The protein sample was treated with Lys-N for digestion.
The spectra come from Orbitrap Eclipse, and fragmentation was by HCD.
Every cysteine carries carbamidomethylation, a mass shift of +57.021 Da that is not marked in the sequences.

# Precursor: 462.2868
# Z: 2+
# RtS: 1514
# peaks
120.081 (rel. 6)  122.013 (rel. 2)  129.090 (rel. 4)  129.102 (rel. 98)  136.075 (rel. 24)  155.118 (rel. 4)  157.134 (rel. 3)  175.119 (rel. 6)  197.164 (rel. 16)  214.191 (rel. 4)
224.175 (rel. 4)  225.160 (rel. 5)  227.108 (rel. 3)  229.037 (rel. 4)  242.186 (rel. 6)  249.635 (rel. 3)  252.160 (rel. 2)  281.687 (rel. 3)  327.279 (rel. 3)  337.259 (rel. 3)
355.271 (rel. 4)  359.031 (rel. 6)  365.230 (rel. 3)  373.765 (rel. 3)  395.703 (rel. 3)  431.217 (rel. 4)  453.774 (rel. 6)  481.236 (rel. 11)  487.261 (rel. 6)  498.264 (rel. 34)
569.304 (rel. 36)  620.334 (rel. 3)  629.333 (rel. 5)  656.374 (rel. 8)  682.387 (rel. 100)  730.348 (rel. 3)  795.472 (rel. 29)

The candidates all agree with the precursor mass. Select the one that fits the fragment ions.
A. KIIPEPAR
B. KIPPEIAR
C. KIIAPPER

C
The number of matched b and y ions is 6 for A, 4 for B and 8 for C.

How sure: firm, 99%
Ions assigned:
- y1, 175.12
- a2, 214.19
- b2-H2O, 224.18
- b2-NH3, 225.16
- b2, 242.19
- y4++, 249.64
- a3, 327.28
- b3-H2O, 337.26
- b3, 355.27
- precursor-NH3++, 453.77
- y4-NH3, 481.24
- y4, 498.26
- y5, 569.30
- y6, 682.39
- y7, 795.47